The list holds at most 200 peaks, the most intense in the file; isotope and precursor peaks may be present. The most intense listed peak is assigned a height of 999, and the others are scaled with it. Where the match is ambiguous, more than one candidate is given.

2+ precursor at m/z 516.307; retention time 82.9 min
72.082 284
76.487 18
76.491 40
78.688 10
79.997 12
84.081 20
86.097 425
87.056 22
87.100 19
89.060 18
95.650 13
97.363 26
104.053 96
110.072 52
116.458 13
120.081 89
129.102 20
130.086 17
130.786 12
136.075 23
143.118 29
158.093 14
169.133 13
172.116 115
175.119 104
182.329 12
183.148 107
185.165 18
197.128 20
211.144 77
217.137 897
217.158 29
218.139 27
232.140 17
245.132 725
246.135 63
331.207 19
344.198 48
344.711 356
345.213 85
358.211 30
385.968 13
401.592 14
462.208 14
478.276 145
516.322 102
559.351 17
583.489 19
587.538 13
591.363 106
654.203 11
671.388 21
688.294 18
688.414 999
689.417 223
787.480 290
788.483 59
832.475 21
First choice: MIVPLFVGR - 99%
Mods: none; Monoisotopic mass: 1030.5998 Da; Share of listed intensity explained: 88%; Cleavages seen: 7 of 8; Organism: Paracoccus denitrificans; Order taken from the database: M1-I2
Labelled peaks: 175.119 y1, 232.140 y2, 331.207 y3, 478.276 y4, 591.363 y5, 688.414 y6, 344.711 y6++, 787.480 y7, 245.132 b2, 344.198 b3, 158.093 y1-NH3, 671.388 y6-NH3, 217.137 a2, 169.133 int(VP-CO), 183.148 int(PL-CO), 197.128 int(VP), 211.144 int(PL), 358.211 int(PLF), 72.082 imm. V, 86.097 imm. L/I, 104.053 imm. M, 120.081 imm. F, 87.100 imm. L/I isotope, 218.139 a2 isotope, 246.135 b2 isotope, 345.213 y6++ isotope, 689.417 y6 isotope, 788.483 y7 isotope

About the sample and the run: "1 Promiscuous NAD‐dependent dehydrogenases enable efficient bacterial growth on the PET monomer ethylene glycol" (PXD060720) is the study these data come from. Organism of origin: Paracoccus denitrificans SD1. The sample: material: cells. Digestion of the proteins employed trypsin. Fragment spectra were generated by HCD and measured on Orbitrap Exploris 480.